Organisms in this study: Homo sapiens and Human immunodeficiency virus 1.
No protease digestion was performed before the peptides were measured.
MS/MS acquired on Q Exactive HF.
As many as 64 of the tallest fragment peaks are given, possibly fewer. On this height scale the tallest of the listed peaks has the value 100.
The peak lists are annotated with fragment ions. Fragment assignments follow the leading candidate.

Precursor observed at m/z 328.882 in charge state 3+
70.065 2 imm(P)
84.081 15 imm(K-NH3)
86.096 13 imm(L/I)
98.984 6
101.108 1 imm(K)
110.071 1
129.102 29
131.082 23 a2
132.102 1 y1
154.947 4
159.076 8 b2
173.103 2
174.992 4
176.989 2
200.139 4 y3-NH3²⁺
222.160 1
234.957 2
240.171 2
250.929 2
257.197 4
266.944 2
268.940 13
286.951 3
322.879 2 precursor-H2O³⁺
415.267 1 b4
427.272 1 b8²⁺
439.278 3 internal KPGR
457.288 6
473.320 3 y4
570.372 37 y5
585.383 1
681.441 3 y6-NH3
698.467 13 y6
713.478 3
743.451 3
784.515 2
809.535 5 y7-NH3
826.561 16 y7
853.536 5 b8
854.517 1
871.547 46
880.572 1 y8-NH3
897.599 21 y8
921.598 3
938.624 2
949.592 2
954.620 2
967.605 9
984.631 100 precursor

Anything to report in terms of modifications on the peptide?
None.

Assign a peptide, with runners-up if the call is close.
#1 SAKKPGRKL 0.99

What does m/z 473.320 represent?
m/z 473.320, ion y4, the last 4 residues (GRKL), charge 1+.

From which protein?
Centromere protein U (CENPU, Q71F23, Homo sapiens), residues 124 to 132.